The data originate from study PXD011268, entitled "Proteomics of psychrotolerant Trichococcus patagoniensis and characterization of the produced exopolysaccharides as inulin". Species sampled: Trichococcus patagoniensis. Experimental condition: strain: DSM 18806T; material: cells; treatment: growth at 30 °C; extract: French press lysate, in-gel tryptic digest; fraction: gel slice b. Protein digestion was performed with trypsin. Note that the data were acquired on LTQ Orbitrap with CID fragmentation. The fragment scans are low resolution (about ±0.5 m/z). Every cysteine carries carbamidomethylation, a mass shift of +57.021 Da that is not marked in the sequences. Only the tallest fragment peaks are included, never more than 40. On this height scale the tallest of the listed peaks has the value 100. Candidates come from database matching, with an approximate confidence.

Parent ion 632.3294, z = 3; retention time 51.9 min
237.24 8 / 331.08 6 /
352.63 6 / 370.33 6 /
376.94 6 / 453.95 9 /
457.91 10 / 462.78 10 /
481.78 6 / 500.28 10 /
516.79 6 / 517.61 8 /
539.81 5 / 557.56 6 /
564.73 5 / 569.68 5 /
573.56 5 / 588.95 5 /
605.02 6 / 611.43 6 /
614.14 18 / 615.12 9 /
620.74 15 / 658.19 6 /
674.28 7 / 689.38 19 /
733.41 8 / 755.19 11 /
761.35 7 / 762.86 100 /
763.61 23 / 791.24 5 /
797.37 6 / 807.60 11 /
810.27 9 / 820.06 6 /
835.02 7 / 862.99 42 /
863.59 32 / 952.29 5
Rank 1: GLSIFDMVQFVPKEER, high
Precursor error: +0.3 ppm
Bond coverage: 5 of 15
From protein: 6-phospho-beta-glucosidase (C8U37_11659, A0A2T5IFU4)
Organism: Trichococcus patagoniensis
Measured neutral mass: 1893.966 Da
Order not shown by the fragments: G1-L2, S3-I4, D6-V8, Q9-V11, P12-R16
Annotated peaks: 658.19 y5+; 516.79 y8++ +QFV; 689.38 y11++ +DMV; 762.86 y12++ +F; 862.99 y14++ +SI; 453.95 y11-H2O+++; 810.27 y13-H2O++; 500.28 b5-H2O+